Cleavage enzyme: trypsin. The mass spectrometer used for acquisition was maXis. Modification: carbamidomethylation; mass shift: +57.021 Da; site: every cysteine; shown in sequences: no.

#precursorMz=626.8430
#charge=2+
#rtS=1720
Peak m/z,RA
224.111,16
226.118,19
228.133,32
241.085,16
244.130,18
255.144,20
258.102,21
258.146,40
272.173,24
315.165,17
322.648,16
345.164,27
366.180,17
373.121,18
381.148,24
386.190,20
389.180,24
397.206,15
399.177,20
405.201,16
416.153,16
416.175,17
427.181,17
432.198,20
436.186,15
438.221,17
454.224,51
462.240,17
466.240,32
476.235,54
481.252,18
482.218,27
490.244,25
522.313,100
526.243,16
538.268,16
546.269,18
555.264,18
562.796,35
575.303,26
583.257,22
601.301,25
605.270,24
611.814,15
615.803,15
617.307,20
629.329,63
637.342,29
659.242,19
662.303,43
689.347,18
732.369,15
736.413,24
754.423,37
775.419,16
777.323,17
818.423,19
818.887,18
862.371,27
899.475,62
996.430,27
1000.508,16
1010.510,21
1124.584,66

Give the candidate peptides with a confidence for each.
KPQYVDHIPR, probability 99%

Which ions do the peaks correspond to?
y2-NH3 = 255.14 | y2 = 272.17 | int(DHI) = 366.18 | int(PQY) = 389.18 | y4 = 522.31 | y9 2+ = 562.80 | y5 = 637.34 | y6 = 736.41 | y7 = 899.48 | y8-NH3 = 1010.51 | y9 = 1124.58

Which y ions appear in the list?
y2, y4, y5, y6, y7 and y9.